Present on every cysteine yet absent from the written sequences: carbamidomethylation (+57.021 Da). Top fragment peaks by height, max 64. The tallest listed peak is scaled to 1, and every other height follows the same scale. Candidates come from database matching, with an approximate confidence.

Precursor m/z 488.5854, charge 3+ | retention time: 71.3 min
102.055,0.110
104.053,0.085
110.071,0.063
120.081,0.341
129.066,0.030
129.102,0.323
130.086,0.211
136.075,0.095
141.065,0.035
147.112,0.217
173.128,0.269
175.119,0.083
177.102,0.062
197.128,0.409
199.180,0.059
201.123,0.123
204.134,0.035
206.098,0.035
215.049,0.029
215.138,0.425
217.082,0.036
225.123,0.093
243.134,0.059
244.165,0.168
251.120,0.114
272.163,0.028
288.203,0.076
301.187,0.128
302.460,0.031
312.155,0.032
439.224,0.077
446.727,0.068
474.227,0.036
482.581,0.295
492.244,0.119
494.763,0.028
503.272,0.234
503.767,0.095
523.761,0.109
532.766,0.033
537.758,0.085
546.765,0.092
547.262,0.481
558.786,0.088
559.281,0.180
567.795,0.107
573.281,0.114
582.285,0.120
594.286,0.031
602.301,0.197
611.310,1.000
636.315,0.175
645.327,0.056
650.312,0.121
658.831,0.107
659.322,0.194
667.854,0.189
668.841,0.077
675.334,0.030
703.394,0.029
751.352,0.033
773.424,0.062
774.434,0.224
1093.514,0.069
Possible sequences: not identified

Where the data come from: Source organism: Nasonia vitripennis. Protease: trypsin. Acquisition instrument: Q Exactive HF.